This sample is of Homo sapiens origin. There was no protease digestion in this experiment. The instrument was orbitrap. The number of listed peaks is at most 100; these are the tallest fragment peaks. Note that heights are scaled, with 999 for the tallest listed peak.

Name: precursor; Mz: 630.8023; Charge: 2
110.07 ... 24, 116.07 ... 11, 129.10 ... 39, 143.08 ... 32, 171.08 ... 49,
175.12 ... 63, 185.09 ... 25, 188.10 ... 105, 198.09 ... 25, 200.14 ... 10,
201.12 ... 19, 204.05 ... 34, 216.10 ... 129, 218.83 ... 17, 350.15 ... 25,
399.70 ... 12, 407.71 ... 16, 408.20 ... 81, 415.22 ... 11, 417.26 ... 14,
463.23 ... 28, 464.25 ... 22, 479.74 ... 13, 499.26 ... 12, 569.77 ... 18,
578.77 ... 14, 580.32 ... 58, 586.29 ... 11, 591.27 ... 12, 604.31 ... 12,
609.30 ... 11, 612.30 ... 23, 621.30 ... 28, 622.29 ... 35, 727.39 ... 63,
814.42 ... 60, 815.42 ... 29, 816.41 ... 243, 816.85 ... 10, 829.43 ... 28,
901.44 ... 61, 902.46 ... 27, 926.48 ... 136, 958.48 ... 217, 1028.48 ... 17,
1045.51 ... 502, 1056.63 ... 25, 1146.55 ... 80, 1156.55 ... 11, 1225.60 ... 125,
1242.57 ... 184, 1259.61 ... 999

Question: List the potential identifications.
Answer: NTSGSSFYNKR (confidence 99%)

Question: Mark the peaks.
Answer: y1 at 175.12, y3 at 417.26, y4 at 580.32, y5 at 727.39, y6 at 814.42, y6²⁺ at 407.71, y8 at 958.48, y8²⁺ at 479.74, y9 at 1045.51, y10 at 1146.55, b2 at 216.10, y9-NH3 at 1028.48, b2-H2O at 198.09, a2 at 188.10, parent-NH3²⁺ at 622.29

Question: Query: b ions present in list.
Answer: b2.

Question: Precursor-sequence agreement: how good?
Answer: By calculation the m/z is 630.8020, which means an error of +0.5 ppm.

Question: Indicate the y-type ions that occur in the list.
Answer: y1, y3, y4, y5, y6, y8, y9 and y10.